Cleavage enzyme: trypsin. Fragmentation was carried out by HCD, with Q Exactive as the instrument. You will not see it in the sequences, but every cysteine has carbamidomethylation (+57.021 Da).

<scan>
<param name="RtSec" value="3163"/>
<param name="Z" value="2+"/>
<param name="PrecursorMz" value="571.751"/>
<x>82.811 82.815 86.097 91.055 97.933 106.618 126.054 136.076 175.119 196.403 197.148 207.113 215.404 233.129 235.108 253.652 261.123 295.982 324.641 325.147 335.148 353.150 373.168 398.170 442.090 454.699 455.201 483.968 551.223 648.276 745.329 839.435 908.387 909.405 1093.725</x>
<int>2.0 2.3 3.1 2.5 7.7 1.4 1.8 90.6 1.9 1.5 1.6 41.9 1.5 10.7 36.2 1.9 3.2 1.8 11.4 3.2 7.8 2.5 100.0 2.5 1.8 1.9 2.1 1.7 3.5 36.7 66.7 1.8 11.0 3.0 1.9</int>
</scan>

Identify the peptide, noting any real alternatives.
AYYPPSECR [99%]

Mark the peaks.
y6++ 373.168, immonium Y 136.076, y6 745.329, a2 207.113, y5 648.276, b2 235.108, y5++ 324.641, y7 908.387, int YP-CO 233.129, y2 335.148, y4 551.223, int YP 261.123, b3 398.170, y7++ iso1 455.201, y1 175.119, y7++ 454.699

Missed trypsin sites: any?
Zero missed sites.

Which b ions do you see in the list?
b2 and b3.

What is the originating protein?
UMOD/GP2/OIT3-like D8C domain-containing protein (NEMVEDRAFT_v1g239786, A7RPI5), residues 40 to 48 (shared; other genes: 4).